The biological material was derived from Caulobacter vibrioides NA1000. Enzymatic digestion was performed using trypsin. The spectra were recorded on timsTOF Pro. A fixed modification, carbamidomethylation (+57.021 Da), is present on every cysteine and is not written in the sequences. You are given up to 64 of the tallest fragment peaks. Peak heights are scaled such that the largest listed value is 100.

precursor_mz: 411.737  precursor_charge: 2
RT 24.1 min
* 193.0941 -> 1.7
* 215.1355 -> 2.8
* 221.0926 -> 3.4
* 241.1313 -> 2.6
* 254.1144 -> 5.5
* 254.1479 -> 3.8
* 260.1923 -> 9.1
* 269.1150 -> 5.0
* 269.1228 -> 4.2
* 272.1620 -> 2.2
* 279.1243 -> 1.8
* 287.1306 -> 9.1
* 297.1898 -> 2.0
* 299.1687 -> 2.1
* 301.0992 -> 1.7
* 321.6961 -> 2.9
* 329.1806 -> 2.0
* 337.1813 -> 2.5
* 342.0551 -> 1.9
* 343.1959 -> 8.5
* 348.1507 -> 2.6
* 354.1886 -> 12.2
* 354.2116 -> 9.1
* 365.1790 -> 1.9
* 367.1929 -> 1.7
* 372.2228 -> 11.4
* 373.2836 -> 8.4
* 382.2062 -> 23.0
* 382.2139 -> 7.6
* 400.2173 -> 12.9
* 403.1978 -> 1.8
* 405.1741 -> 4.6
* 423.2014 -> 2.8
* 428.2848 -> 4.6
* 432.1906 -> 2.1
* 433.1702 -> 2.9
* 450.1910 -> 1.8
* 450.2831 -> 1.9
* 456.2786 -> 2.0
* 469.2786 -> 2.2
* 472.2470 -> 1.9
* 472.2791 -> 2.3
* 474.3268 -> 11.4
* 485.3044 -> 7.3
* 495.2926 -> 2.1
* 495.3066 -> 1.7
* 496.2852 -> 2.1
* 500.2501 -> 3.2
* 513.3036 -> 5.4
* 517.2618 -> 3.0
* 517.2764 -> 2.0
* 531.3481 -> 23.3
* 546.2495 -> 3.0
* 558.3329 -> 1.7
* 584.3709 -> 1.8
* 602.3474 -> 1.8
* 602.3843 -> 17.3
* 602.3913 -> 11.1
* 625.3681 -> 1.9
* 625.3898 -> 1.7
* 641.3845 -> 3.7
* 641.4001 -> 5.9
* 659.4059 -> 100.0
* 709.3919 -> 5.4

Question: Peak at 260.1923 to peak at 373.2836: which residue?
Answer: It works out to 113.0913, which fits leucine or isoleucine (L/I) (residue mass 113.0841).

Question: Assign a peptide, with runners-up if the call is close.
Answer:
#1 YGAGTLIK (near certain, 99%)

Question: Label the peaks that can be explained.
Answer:
260.1923	y2+
373.2836	y3+
474.3268	y4+
531.3481	y5+
602.3843	y6+
659.4059	y7+
221.0926	b2+
450.1910	b5+
584.3709	y6-H2O+
641.4001	y7-H2O+
321.6961	y7-NH3++
432.1906	b5-H2O+
193.0941	a2+
254.1479	internal-GTL-H2O
272.1620	internal-GTL
343.1959	internal-AGTL

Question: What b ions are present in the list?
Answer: b2 and b5.

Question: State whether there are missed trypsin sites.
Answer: None.